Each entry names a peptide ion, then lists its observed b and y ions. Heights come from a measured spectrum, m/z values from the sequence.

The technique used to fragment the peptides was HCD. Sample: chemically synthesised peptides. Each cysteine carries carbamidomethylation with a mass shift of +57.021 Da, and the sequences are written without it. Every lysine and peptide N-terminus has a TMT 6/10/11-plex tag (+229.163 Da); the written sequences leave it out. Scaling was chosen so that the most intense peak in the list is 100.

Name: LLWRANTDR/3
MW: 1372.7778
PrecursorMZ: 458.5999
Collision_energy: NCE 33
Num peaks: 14
175.119 73 y1
290.146 4 y2
343.254 21 b1
391.194 8 y3
399.763 18 b4^2
456.338 46 b2
459.731 4 y7^2
492.303 9 b6^2
505.237 14 y4
516.273 15 y8^2
542.827 7 b7^2
576.274 31 y5
600.340 100 b8^2
642.418 11 b3

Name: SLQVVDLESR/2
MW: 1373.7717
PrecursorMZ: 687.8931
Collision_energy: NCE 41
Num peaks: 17
175.119 37 y1
262.151 93 y2
317.202 40 b1
391.194 7 y3
430.286 31 b2
504.278 100 y4
558.345 78 b3
619.305 9 y5
657.413 56 b4
718.373 11 y6
756.482 16 b5
817.441 12 y7
871.509 70 b6
945.500 9 y8
984.593 8 b7
1058.584 12 y9
1113.635 8 b8

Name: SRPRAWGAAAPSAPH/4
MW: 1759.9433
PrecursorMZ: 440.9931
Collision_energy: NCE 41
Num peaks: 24
156.077 95 y1
237.155 3 b2^2
242.824 1 b4^3
253.130 100 y2
254.629 22 y5^2
317.202 2 b1
324.167 8 y3
347.537 14 b7^3
363.732 4 b4^2
371.216 16 b8^3
394.895 17 b9^3
399.251 3 b5^2
411.199 21 y4
418.574 14 b10^3
473.303 3 b2
492.290 5 b6^2
508.251 13 y5
520.801 38 b7^2
556.320 56 b8^2
591.838 50 b9^2
627.357 28 b10^2
675.883 2 b11^2
719.399 3 b12^2
1111.632 2 b8